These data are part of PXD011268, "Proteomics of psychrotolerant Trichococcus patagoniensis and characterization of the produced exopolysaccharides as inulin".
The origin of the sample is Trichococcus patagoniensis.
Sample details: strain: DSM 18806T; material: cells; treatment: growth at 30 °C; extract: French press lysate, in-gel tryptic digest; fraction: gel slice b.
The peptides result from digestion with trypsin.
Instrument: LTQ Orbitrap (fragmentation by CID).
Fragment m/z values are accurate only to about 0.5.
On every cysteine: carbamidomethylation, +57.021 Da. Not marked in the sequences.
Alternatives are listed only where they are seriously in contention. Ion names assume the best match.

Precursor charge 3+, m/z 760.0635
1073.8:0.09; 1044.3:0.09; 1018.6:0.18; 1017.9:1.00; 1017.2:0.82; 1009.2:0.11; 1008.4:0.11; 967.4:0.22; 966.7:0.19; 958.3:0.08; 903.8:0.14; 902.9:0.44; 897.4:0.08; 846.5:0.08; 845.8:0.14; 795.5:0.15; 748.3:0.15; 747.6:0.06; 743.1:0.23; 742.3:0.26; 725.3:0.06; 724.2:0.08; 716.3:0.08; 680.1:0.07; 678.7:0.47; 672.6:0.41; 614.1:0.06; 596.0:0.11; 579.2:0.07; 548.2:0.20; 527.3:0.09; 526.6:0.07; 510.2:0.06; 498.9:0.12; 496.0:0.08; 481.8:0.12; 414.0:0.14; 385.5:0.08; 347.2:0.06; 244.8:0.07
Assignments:
mz,ion
385.5,y7++
897.4,y9 +GA
579.2,y11++ +IF
795.5,y15++
845.8,y16++ +T
902.9,y17++ +N
967.4,y18++ +Q
1017.9,y19++ +T
678.7,y19+++
742.3,b7-H2O
1044.3,y10 or b20-NH3++
Assignment: MITQNTALFTIFGATGDLAHR (99%)
Calculated monoisotopic mass: 2277.1576 Da
Precursor error: +4.9 ppm
Backbone bonds with an ion: 8 of 20
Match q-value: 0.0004
Protein: Glucose-6-phosphate 1-dehydrogenase (zwf, A0A2T5ILC9)
Location: 1-21
Species: Trichococcus patagoniensis
Observed mass: 2277.169 Da